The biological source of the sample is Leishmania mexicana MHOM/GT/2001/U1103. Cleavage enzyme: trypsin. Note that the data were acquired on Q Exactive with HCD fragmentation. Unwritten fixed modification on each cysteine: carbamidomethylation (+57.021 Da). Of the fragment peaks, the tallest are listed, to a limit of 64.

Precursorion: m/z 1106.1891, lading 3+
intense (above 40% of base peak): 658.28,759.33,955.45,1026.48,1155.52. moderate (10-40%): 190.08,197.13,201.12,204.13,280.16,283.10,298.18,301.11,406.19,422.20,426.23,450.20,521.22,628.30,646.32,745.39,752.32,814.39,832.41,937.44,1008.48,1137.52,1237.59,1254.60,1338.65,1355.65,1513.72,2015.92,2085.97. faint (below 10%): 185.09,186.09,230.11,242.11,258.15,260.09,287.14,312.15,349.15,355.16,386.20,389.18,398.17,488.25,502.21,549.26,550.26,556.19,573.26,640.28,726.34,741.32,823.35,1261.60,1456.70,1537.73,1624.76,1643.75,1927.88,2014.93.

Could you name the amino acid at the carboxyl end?
K, lysine.

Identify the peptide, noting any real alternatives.
DGQPVTQGYVSVASGDLEGTTVEAPVTHDSDGK
Confidence in the match: 99%

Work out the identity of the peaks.
186.09 is int(GQ), 197.13 is int(PV), 201.12 is int(VT), 204.13 is y2, 230.11 is int(TQ), 258.15 is int(SVA), 260.09 is int(SGD), 280.16 is int(PVT-H2O), 283.10 is b3-H2O, 287.14 is int(TQG), 298.18 is int(PVT), 301.11 is b3, 349.15 is int(QGY), 386.20 is int(VTQG), 398.17 is b4, 406.19 is y4, 426.23 is int(QPVT), 450.20 is int(TQGY), 521.22 is y5, 550.26 is int(PVTHD), 640.28 is y6-H2O, 646.32 is int(PVTQGY), 658.28 is y6, 726.34 is b7, 741.32 is y7-H2O, 759.33 is y7, 937.44 is y9-H2O, 955.45 is y9, 1008.48 is y10-H2O, 1026.48 is y10, 1137.52 is y11-H2O, 1155.52 is y11, 1254.60 is y12, 1355.65 is y13, 1456.70 is y14, 1513.72 is y15, 1624.76 is y16-H2O, 1927.88 is y19, 2014.93 is y20, 2085.97 is y21

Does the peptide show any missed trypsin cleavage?
No.

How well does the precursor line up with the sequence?
With a calculated m/z of 1106.1866, the error comes to +2.3 ppm.

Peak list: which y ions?
y2, y4, y5, y6, y7, y9, y10, y11, y12, y13, y14, y15, y19, y20 and y21.